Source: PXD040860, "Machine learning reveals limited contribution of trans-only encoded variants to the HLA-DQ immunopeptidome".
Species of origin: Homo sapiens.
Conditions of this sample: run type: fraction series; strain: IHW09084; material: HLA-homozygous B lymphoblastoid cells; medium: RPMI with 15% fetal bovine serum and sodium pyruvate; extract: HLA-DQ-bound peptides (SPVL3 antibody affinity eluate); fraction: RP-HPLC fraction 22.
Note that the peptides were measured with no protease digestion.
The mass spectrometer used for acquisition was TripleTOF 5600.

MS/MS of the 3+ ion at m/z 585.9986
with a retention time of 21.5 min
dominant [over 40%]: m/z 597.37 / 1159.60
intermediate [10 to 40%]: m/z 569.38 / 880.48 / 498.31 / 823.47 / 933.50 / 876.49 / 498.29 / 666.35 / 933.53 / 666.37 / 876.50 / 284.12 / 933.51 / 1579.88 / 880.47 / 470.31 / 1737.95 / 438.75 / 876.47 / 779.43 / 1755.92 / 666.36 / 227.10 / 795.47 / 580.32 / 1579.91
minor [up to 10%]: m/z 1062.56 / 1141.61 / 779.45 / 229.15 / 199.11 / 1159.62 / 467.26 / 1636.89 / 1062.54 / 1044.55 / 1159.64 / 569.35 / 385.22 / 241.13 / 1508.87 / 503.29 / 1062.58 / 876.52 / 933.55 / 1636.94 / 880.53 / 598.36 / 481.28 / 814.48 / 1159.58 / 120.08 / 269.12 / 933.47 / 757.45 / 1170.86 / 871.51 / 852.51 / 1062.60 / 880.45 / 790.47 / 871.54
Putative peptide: REVLVPEGPLYRVAGT (99%)
Modifications: none; Formula: C79H130N22O23; Calculated mass: 1754.9679 Da; Mass error: +3.4 ppm; Share of listed intensity explained: 56%; Backbone bonds with an ion: 12 of 15; Protein match: Immunoglobulin superfamily member 8 (IGSF8, Q969P0); Species: Homo sapiens; Order not shown by the fragments: R1-V3, R12-V13
Annotation: {"internal PE-CO": 199.11, "internal PE": 227.10, "b2-NH3": 269.12, "internal PEG": 284.12, "b3": 385.22, "y8++": 438.75, "y9++": 467.26, "a4": 470.31, "b4-NH3": 481.28, "b4": 498.31, "y5": 503.29, "a5": 569.38, "parent-NH3+++": 580.32, "b5": 597.37, "y6": 666.36, "y7": 779.45, "a7": 795.47, "b7": 823.47, "y8": 876.49, "b8": 880.48, "y9": 933.51, "y10-H2O": 1044.55, "y10": 1062.56, "y11-H2O": 1141.61, "y11": 1159.62, "b13": 1508.87, "b14": 1579.91, "b15": 1636.94}